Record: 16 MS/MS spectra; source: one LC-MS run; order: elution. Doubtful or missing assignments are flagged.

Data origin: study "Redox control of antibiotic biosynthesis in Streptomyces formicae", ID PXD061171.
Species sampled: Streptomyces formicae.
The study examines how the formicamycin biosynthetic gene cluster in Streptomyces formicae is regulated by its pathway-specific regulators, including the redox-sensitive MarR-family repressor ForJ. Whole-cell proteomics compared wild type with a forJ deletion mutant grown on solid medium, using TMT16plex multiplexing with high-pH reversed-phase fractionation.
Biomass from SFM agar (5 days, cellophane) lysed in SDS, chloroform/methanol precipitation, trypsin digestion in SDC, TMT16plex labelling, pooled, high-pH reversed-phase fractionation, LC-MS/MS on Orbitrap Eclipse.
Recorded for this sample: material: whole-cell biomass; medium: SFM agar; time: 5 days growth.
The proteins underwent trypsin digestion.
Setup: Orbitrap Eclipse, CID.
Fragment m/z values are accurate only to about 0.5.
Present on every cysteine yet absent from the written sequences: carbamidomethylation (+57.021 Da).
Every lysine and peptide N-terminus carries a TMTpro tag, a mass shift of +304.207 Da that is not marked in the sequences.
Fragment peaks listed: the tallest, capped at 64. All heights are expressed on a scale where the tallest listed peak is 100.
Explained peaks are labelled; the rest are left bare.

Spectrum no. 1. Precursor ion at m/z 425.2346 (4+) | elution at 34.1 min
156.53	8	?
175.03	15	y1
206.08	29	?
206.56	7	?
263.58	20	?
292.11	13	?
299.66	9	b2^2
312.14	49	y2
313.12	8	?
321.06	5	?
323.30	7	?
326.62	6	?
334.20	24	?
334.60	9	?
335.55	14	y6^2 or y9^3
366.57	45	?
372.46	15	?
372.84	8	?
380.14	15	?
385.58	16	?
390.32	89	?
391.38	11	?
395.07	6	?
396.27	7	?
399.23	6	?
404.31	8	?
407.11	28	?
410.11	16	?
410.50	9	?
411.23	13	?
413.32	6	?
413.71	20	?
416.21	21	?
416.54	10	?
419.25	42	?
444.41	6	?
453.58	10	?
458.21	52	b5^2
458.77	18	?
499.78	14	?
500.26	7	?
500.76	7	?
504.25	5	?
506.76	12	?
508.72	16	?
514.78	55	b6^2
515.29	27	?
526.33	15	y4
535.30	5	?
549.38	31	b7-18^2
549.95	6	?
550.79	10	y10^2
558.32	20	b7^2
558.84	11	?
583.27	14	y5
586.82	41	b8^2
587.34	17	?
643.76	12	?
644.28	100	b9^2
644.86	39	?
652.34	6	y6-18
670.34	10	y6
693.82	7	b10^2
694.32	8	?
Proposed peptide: HRPGYISGN(deam)VHR [almost certain]
Modifications: deamidation on N9
Monoisotopic mass: 1696.9082 Da
Share of listed intensity explained: 38%
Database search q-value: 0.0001

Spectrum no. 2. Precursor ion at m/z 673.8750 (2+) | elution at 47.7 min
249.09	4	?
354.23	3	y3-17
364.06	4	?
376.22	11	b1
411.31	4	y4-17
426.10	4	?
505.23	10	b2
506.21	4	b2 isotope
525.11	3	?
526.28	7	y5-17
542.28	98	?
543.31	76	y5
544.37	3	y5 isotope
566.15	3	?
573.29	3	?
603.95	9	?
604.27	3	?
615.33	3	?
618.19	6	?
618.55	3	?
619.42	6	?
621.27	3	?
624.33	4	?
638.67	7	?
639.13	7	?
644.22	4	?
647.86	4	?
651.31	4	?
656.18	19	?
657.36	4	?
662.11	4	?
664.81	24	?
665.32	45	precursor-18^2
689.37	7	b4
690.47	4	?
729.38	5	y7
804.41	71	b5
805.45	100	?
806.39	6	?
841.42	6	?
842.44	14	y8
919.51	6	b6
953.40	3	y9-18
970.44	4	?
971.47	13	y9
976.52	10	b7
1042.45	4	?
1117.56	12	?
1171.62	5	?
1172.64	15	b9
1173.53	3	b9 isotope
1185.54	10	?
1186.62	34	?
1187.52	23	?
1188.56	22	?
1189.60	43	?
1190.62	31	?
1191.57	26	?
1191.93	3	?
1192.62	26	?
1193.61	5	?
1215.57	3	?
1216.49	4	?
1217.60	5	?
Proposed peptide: AELADN(deam)GPVR [about even]; alternatively AELADNGPVR isolated at M+1 [less likely]
Deamidation and a 13C precursor both add about 1 Da.

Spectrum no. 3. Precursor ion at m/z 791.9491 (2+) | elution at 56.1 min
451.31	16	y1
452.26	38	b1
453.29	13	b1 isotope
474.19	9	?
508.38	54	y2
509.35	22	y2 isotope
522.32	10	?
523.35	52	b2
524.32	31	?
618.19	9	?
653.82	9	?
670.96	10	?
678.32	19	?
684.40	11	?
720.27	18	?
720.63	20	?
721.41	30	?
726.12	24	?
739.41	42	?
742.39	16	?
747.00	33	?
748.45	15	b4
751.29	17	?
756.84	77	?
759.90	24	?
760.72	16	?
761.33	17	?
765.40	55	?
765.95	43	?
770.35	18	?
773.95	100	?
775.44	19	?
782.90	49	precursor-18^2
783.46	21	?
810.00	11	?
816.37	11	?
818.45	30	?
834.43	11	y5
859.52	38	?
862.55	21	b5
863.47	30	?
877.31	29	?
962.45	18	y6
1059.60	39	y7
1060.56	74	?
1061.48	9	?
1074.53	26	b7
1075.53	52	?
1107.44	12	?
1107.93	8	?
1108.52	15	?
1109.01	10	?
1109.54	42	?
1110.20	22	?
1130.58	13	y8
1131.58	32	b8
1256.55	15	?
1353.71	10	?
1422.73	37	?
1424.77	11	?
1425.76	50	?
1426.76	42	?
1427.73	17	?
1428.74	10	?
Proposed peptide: FAPQNPDGK isolated at M+1 [almost certain]
Modifications: only the fixed ones
Monoisotopic mass: 1580.8808 Da
Share of listed intensity explained: 25%
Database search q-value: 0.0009

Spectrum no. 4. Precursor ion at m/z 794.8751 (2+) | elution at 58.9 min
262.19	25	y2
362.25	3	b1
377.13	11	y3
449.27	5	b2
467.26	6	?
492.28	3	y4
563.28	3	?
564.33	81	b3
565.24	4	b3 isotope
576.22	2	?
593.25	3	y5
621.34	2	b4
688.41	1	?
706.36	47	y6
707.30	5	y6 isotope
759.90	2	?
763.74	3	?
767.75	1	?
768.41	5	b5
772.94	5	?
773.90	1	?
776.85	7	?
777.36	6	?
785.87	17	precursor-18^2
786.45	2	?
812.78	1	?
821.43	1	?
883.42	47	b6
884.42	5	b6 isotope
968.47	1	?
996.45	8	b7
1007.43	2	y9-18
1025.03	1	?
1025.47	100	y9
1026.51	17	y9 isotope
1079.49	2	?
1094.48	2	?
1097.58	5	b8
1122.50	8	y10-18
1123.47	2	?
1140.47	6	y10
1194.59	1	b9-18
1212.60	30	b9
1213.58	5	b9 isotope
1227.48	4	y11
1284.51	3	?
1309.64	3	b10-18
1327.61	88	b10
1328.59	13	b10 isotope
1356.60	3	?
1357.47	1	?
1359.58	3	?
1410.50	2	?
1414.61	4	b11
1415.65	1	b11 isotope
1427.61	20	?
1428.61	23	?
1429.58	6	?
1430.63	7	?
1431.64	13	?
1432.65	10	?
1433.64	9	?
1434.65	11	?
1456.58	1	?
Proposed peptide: GSN(deam)GFDLTDDSR [almost certain]
Modifications: deamidation on N3
Monoisotopic mass: 1587.7337 Da
Share of listed intensity explained: 77%
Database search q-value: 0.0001

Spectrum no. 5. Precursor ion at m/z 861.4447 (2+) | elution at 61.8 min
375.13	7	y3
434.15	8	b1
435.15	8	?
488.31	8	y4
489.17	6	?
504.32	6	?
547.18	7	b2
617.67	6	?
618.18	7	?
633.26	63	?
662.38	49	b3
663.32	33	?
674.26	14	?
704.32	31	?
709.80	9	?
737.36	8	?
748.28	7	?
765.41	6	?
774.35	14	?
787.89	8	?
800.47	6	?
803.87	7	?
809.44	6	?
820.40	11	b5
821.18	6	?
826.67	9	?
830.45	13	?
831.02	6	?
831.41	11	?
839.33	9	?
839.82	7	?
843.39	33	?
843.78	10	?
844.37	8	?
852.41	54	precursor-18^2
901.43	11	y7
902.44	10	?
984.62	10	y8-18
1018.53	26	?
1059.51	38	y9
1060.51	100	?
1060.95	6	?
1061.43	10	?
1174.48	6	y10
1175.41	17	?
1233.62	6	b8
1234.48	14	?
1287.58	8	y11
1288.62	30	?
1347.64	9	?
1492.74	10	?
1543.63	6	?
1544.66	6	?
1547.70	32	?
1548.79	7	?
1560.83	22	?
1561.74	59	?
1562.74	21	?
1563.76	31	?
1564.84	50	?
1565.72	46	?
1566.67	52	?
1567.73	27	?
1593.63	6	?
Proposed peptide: ELDGTHFELAER isolated at M+1 [almost certain]
Modifications: only the fixed ones
Monoisotopic mass: 1719.8753 Da
Share of listed intensity explained: 19%
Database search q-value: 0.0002

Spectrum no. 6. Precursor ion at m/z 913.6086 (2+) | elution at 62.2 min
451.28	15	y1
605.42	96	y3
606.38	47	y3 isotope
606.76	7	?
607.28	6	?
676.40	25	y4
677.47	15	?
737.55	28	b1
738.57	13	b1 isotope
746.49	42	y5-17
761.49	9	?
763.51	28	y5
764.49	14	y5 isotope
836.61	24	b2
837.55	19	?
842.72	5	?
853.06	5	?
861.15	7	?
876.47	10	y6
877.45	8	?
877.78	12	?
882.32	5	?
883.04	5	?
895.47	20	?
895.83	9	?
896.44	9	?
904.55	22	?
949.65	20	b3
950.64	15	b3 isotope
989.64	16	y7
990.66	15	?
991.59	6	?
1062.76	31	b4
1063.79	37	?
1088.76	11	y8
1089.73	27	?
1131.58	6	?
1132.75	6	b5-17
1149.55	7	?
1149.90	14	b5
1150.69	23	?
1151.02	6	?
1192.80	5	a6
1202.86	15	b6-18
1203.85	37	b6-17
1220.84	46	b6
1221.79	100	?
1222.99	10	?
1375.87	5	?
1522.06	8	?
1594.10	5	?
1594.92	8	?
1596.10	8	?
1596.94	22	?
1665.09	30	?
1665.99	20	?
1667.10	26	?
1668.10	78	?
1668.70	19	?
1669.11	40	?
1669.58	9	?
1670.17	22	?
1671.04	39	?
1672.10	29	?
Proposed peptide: KVLLSAPGK isolated at M+1 [almost certain]
Modifications: only the fixed ones
Monoisotopic mass: 1824.2018 Da
Share of listed intensity explained: 42%
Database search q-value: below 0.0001

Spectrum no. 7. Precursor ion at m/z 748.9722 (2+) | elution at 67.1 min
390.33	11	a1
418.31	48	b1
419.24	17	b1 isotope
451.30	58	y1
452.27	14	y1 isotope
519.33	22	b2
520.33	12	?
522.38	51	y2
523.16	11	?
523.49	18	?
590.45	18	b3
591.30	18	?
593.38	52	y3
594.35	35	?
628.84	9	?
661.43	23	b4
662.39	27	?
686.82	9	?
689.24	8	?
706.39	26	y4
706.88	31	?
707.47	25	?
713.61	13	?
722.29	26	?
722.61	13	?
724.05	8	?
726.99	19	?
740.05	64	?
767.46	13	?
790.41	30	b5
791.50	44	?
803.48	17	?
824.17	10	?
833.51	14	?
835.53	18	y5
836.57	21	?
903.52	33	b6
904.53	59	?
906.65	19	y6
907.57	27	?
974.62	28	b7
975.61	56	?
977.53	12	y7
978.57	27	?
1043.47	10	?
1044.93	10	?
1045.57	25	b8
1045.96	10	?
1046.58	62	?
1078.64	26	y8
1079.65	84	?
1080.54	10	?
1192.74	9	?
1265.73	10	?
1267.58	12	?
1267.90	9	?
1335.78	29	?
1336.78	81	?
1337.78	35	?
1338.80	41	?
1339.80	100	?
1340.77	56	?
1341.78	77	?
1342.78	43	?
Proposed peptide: LTAAEIAAK isolated at M+1 [almost certain]
Modifications: only the fixed ones
Monoisotopic mass: 1494.9267 Da
Share of listed intensity explained: 29%
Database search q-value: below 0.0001

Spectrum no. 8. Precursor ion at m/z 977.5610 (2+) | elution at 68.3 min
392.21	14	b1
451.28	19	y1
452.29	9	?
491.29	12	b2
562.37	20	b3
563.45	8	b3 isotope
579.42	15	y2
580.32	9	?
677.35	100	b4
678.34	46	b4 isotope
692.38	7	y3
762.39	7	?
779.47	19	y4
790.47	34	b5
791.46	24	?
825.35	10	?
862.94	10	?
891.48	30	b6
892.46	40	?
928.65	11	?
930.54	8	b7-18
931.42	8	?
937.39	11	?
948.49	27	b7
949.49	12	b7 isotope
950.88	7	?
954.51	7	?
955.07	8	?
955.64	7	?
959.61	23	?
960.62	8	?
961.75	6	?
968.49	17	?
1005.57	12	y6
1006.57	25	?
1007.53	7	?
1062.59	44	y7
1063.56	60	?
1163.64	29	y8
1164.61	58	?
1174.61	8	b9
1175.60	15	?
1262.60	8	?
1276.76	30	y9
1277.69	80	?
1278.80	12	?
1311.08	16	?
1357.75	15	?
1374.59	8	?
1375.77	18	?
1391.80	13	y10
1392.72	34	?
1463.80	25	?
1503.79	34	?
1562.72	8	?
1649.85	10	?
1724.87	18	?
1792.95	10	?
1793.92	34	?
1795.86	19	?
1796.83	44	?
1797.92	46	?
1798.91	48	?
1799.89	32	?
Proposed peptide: SVADITGPESLQK isolated at M+1 [almost certain]
Modifications: only the fixed ones
Monoisotopic mass: 1952.1076 Da
Share of listed intensity explained: 36%
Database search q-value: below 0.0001

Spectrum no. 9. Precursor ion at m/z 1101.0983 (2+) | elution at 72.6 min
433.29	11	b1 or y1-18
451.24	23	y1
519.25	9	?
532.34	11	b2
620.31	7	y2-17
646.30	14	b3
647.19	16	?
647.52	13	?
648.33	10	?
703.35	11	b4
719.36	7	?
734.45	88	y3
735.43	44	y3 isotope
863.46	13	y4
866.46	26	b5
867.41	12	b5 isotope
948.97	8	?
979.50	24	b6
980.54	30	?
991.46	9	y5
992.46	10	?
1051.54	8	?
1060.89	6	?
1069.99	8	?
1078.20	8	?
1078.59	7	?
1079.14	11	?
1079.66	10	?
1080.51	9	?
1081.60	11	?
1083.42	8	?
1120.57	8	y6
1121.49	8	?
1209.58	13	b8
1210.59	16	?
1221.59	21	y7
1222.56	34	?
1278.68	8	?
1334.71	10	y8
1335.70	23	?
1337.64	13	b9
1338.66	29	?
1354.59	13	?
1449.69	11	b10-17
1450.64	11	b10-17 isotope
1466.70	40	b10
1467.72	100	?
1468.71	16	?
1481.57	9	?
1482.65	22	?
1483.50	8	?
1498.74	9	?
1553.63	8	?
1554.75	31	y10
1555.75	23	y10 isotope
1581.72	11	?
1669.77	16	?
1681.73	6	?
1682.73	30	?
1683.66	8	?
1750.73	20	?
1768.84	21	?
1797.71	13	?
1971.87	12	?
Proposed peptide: QVNGYITEQEPWK isolated at M+1 [more likely than not]; alternatively QVNGYITEQ(deam)EPWK [less likely]; alternatively QVN(deam)GYITEQEPWK [less likely]
Deamidation and a 13C precursor both add about 1 Da.

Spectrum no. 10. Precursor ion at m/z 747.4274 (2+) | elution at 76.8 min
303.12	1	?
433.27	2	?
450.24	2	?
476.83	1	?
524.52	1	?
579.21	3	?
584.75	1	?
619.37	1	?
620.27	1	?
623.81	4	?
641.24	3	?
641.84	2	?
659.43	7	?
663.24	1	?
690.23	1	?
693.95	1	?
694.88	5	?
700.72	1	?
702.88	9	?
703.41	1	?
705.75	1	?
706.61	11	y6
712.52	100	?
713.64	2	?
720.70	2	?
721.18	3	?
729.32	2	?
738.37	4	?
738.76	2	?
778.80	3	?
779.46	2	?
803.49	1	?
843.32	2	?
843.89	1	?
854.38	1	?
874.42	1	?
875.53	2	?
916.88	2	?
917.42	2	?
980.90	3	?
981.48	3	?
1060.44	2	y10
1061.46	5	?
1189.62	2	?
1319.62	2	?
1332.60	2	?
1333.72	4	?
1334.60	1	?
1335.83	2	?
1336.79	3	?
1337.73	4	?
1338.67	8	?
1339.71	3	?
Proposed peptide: QGEAPLFALSR isolated at M+1 [about even]

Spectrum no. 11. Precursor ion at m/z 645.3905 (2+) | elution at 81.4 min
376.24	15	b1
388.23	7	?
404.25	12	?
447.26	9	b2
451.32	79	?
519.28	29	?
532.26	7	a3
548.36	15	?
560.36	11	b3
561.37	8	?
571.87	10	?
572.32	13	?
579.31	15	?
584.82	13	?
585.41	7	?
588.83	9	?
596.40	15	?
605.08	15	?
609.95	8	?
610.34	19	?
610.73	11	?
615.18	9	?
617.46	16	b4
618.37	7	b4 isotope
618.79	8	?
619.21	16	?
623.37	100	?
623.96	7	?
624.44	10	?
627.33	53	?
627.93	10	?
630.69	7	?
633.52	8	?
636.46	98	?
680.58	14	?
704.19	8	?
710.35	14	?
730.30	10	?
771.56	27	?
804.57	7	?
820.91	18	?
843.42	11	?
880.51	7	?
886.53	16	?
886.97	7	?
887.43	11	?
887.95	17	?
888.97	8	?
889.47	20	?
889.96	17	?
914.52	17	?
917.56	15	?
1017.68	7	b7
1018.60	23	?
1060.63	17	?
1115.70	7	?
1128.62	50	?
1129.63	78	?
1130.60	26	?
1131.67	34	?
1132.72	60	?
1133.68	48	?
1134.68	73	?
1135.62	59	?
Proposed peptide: AALGWLTPR isolated at M+1 [less likely]; alternatively AAYSAAK [less likely]
Different peptides fit this precursor.

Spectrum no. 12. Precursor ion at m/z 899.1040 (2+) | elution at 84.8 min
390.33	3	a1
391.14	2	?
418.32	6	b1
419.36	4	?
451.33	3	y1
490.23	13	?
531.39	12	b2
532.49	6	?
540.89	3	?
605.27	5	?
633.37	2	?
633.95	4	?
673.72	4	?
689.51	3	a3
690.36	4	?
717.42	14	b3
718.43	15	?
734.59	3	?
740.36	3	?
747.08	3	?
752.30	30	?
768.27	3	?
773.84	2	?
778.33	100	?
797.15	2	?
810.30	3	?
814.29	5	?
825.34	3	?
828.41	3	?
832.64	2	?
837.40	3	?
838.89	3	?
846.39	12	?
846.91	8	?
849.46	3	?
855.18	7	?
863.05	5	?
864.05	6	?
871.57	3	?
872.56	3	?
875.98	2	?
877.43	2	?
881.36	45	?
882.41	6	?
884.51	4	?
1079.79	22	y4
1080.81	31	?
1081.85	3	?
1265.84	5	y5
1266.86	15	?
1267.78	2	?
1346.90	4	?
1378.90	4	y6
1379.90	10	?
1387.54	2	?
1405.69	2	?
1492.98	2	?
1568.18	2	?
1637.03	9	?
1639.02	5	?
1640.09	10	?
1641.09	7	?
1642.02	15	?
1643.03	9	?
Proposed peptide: LLWPVKK isolated at M+1 [about even]

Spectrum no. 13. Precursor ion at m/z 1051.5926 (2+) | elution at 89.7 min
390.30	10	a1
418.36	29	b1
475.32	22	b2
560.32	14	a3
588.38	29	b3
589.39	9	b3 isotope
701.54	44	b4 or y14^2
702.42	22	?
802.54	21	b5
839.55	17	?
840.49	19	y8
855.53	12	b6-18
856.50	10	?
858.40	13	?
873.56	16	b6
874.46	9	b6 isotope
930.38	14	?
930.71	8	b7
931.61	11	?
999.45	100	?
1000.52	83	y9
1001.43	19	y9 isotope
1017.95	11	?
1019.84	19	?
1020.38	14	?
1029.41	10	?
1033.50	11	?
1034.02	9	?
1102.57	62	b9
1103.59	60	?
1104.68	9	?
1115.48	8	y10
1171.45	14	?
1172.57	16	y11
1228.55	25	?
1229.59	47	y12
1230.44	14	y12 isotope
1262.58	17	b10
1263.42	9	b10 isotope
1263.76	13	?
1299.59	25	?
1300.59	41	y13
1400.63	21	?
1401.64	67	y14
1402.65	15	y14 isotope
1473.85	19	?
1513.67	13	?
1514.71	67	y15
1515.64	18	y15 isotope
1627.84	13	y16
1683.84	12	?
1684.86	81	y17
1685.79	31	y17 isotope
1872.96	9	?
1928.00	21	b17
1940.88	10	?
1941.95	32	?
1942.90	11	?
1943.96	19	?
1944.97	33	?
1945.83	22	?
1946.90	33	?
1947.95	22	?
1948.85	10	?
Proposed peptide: IGILTAGGDCPGLN(deam)AVIR [more likely than not]; alternatively IGILTAGGDCPGLNAVIR isolated at M+1 [less likely]
Deamidation and a 13C precursor both add about 1 Da.

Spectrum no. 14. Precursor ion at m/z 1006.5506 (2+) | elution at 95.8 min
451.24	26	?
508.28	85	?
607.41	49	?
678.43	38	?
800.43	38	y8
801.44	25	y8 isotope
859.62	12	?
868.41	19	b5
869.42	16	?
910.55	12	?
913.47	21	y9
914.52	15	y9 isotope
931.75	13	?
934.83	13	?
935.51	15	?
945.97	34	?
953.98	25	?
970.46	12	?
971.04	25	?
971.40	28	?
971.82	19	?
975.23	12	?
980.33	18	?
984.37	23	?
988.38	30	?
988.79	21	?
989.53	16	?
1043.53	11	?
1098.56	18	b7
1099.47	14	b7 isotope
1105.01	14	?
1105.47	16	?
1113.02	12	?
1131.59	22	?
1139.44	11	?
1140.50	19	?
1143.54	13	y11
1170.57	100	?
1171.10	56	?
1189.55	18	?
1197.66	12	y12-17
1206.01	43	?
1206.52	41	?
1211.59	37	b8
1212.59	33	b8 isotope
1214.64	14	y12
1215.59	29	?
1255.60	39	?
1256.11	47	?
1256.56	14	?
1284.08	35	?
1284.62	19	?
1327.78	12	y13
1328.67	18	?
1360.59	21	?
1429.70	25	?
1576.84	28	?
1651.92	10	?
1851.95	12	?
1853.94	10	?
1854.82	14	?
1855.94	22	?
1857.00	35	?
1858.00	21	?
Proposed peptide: MFTLATELPGGIDSVR isolated at M+1 [about even]

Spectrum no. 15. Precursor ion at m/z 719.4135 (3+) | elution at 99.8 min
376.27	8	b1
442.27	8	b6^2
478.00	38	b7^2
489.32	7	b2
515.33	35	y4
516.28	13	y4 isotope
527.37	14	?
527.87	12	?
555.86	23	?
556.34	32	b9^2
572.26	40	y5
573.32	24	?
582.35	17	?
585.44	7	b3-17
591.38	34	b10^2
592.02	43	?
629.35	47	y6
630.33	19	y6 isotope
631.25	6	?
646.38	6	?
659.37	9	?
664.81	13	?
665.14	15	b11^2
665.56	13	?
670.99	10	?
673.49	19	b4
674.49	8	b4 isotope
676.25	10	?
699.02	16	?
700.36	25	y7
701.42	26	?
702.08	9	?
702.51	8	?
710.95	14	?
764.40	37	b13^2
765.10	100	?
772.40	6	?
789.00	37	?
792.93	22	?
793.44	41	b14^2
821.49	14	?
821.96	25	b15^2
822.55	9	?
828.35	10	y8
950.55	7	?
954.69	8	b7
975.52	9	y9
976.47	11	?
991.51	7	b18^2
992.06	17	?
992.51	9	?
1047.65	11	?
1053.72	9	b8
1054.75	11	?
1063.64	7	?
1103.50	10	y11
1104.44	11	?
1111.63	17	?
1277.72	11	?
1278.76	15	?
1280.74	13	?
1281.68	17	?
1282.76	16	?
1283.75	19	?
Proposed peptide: ALIAPLAVGAFQAGGPGWR [highly likely]
Modifications: only the fixed ones
Monoisotopic mass: 2155.2227 Da
Share of listed intensity explained: 44%
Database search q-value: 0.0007

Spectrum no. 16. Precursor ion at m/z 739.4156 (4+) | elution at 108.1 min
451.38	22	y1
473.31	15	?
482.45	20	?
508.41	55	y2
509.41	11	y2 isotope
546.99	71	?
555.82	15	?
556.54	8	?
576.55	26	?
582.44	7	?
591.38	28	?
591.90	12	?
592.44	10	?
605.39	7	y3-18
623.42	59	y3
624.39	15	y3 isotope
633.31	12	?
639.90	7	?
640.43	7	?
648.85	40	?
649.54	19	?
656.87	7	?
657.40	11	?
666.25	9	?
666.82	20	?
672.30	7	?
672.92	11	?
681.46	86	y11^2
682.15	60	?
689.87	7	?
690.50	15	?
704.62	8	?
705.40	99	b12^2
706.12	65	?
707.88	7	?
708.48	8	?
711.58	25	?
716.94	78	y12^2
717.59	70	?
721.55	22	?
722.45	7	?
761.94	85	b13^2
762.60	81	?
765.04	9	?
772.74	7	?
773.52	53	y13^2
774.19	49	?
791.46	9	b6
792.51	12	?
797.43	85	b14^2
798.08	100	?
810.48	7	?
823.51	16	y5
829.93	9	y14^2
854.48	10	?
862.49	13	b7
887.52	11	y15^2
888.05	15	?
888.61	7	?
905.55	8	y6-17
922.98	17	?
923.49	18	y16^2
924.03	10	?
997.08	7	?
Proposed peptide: SAEAGAATFADLIAPAVTAVSLN(deam)GK [almost certain]
Modifications: deamidation on N23
Monoisotopic mass: 2953.6257 Da
Share of listed intensity explained: 43%
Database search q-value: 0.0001